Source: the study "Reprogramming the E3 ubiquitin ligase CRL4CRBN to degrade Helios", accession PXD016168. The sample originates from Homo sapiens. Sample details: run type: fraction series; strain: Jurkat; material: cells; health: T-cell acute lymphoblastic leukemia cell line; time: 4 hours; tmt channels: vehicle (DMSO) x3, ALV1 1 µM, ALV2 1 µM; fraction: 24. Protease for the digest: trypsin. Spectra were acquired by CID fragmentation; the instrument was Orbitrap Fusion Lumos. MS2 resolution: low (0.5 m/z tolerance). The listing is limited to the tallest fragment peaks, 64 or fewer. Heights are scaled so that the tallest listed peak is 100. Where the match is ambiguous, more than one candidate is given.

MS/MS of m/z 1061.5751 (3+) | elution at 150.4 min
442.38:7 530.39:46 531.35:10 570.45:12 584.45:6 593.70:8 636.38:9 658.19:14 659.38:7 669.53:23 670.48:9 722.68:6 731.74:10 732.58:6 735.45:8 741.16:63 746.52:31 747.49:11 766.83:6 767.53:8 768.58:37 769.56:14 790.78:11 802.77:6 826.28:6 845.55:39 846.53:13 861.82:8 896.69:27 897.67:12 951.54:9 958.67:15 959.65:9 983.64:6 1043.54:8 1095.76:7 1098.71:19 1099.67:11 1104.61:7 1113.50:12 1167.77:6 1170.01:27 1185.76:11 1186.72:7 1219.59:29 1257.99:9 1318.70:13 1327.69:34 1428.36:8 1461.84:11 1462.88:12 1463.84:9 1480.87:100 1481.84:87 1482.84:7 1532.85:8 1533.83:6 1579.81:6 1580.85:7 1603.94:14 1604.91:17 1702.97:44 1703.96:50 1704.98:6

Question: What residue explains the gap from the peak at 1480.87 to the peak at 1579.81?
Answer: Observed 98.94, residue mass 99.07, matched to valine (V).

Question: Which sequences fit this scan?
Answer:
  (tmt)-VIQVVQSDSFEAAVPSNSHIVSEPGK(tmt) (99%)

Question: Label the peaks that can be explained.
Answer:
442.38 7 b2
530.39 46 y3
531.35 10 y3 isotope
570.45 12 b3
584.45 6 unknown
593.70 8 unknown
636.38 9 unknown
658.19 14 unknown
659.38 7 unknown
669.53 23 b4
670.48 9 b4 isotope
722.68 6 unknown
731.74 10 unknown
732.58 6 unknown
735.45 8 unknown
741.16 63 y12(2+)
746.52 31 y5
747.49 11 y5 isotope
766.83 6 unknown
767.53 8 unknown
768.58 37 b5
769.56 14 b5 isotope
790.78 11 y13(2+)
802.77 6 b13(2+)
826.28 6 y14(2+)
845.55 39 y6
846.53 13 y6 isotope
861.82 8 y15(2+)
896.69 27 b6
897.67 12 b6 isotope
951.54 9 unknown
958.67 15 y7
959.65 9 y7 isotope
983.64 6 b7
1043.54 8 y18(2+)
1095.76 7 y8
1098.71 19 b8
1099.67 11 b8 isotope
1104.61 7 unknown
1113.50 12 b19(2+)
1167.77 6 b9-H2O
1170.01 27 b20(2+)
1185.76 11 b9
1186.72 7 b9 isotope
1219.59 29 b21(2+)
1257.99 9 y22(2+)
1318.70 13 unknown
1327.69 34 unknown
1428.36 8 unknown
1461.84 11 b11
1462.88 12 y12-H2O
1463.84 9 unknown
1480.87 100 y12
1481.84 87 y12 isotope
1482.84 7 unknown
1532.85 8 b12
1533.83 6 b12 isotope
1579.81 6 y13
1580.85 7 y13 isotope
1603.94 14 b13
1604.91 17 b13 isotope
1702.97 44 b14
1703.96 50 b14 isotope
1704.98 6 unknown